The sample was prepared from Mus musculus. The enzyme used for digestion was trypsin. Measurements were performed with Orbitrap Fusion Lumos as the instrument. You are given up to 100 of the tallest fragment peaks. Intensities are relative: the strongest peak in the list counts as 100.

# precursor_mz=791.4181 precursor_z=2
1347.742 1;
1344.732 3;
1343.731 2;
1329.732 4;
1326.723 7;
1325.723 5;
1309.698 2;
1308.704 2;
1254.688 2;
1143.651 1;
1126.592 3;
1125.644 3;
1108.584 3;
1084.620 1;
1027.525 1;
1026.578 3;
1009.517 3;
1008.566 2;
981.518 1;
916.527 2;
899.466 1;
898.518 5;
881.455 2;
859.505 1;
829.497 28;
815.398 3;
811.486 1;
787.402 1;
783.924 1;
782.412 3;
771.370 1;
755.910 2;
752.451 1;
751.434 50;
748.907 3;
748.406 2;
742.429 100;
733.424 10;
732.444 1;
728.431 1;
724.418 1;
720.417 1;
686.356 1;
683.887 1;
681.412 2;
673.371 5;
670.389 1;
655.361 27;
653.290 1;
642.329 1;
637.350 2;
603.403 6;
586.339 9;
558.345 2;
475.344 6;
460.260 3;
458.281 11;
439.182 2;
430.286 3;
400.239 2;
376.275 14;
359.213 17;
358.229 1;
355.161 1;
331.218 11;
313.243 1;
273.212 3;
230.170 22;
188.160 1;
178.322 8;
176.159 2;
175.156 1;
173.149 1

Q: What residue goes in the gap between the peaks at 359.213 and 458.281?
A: For a gap of 99.068, the match is valine (V), with residue mass 99.068.

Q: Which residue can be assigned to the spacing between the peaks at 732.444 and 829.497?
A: Delta = 97.053; match: proline (P) (residue mass 97.053).

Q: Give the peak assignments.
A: y_1 376.275, y_2 475.344, y_3 603.403, y_4 732.444, y_5 829.497, b_1 359.213, b_2 458.281, b_3 586.339, y_5-H2O 811.486, y_6-H3PO4 898.518, y_7-H3PO4 1026.578, y_8-H3PO4 1125.644, b_4-H3PO4 655.361, b_6-H3PO4 881.455, b_7-H3PO4 1009.517, b_8-H3PO4 1108.584, a_1 331.218, a_2 430.286, a_3 558.345, prec-H3PO4^2+ 742.429, prec-H2O^2+ 782.412, internal PEQ 355.161, cleaved tag 230.170

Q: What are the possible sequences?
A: {"(tmt)-EVQS(ph)PEQVK(tmt)": "99%"}

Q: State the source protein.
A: Bcl-2-associated transcription factor 1 (Bclaf1, Q8K019), residues 491 to 499.

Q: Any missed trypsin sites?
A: None were missed.